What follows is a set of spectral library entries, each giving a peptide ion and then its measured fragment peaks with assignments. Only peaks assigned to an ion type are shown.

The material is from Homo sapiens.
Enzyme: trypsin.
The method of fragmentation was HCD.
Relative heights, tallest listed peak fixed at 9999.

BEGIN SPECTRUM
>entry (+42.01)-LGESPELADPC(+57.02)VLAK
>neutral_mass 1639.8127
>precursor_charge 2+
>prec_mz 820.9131
| mz | Abund | ion |
| ---: | ---: | ---: |
| 102.056 | 895 | immonium E |
| 128.107 | 2783 | a1 |
| 129.102 | 2715 | y1-H2O |
| 130.086 | 1169 | y1-NH3 |
| 133.043 | 553 | immonium C(cam) |
| 147.113 | 1778 | y1 |
| 185.092 | 865 | internal SP |
| 185.128 | 1271 | a2 |
| 187.071 | 651 | internal GE |
| 195.113 | 4641 | b2-H2O |
| 199.108 | 1897 | internal PE-CO |
| 201.123 | 1132 | y2-NH3 |
| 213.123 | 3696 | b2 |
| 218.150 | 1411 | y2 |
| 227.103 | 4397 | internal PE |
| 258.090 | 1277 | internal PC(+57.02) |
| 314.134 | 1131 | internal ESP |
| 314.171 | 1054 | a3 |
| 324.155 | 629 | b3-H2O |
| 331.234 | 1528 | y3 |
| 340.187 | 1660 | internal PEL |
| 342.166 | 3884 | b3 |
| 357.159 | 2519 | internal PC(+57.02)V |
| 429.197 | 1208 | b4 |
| 430.303 | 704 | y4 |
| 470.245 | 1371 | internal PC(+57.02)VL |
| 508.240 | 622 | b5-H2O |
| 526.252 | 2060 | b5 |
| 687.386 | 9999 | y6 |
| 802.412 | 1621 | y7 |
| 873.451 | 1788 | y8 |
| 986.534 | 1571 | y9 |
| 1115.585 | 559 | y10 |
| 1212.629 | 1389 | y11 |
END SPECTRUM
Confidence: confident, 99%